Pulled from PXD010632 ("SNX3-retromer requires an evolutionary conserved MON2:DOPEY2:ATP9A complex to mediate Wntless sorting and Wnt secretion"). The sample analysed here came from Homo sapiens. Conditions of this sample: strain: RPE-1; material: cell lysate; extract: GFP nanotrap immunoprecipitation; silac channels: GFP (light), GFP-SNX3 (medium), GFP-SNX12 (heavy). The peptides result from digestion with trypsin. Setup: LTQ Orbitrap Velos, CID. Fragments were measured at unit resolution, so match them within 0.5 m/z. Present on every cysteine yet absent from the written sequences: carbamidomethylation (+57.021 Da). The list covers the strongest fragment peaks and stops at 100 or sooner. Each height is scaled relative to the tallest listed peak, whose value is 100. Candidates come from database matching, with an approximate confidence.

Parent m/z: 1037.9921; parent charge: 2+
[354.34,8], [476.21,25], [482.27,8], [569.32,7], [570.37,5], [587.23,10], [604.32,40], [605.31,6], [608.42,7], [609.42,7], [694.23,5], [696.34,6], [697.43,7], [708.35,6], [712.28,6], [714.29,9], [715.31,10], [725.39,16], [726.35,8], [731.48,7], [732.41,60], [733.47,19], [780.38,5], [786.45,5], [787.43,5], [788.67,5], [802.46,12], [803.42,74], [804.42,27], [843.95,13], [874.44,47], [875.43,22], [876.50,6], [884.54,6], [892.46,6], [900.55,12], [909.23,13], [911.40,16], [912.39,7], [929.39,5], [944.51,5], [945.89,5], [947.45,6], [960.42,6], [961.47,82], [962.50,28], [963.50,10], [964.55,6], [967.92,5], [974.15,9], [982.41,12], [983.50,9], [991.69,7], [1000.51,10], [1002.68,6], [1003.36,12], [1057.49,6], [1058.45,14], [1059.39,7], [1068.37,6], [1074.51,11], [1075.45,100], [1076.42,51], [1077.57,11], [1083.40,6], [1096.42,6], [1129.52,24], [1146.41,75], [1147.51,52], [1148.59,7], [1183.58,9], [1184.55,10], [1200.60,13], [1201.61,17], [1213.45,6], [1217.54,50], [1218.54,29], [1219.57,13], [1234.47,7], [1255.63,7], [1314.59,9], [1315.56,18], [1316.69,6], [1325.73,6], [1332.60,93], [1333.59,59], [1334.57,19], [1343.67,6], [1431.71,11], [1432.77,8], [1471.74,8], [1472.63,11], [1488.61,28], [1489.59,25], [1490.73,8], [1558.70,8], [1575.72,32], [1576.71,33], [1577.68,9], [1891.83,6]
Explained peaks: 476.21 y3 +YQR[Label:13C(6)15N(4)] | 604.32 y4 +Q | 732.41 y5 +Q | 803.42 y6 +A | 874.44 y7 +A | 961.47 y8 +S | 1075.45 y9 +N | 1146.41 y10 +A | 1217.54 y11 +A | 1332.60 y12 +D | 1431.71 y13 +V | 1488.61 y14 +G | 1575.72 y15 +S | 909.23 y17++ +LQ | 587.23 b5 | 929.39 b9 | 1000.51 b10 +A | 1201.61 b12 +NS | 1343.67 b14 +AA | 1471.74 b15 +Q | 714.29 y5-H2O | 786.45 y6-NH3 | 944.51 y8-NH3 | 1057.49 y9-H2O | 1058.45 y9-NH3 | 1129.52 y10-NH3 | 1200.60 y11-NH3 | 1314.59 y12-H2O | 1558.70 y15-NH3 | 482.27 b4-H2O | 569.32 b5-H2O | 725.39 b7-H2O | 911.40 b9-H2O | 982.41 b10-H2O | 1096.42 b11-H2O | 1183.58 b12-H2O | 1184.55 b12-NH3 | 1255.63 b13-NH3 | 1325.73 b14-H2O | 715.31 a7 or y5-NH3 | 1315.56 y12-NH3 or a14 | 605.31 y4 M+1 | 733.47 y5 M+1 | 804.42 y6 M+1 | 875.43 y7 M+1 | 962.50 y8 M+1 | 983.50 b10-H2O M+1 | 1059.39 y9-NH3 M+1 | 1076.42 y9 M+1 | 1147.51 y10 M+1 | 1218.54 y11 M+1 | 1333.59 y12 M+1 | 1432.77 y13 M+1 | 1489.59 y14 M+1 | 1576.71 y15 M+1
Best hit: EELQSGVDAANSAAQQYQR[Label:13C(6)15N(4)]
Chance of being right: 99%
Modified residues: a heavy SILAC label on R19
Chemical formula: C78[13C]6H133N23[15N]4O34
Theoretical neutral mass: 2073.9591 Da
Precursor mass error: +5.1 ppm
Protein match: Ras GTPase-activating-like protein IQGAP1 (IQGAP1, P46940)
Species: Homo sapiens
Order not shown by the fragments: L3-Q4, Y17-R19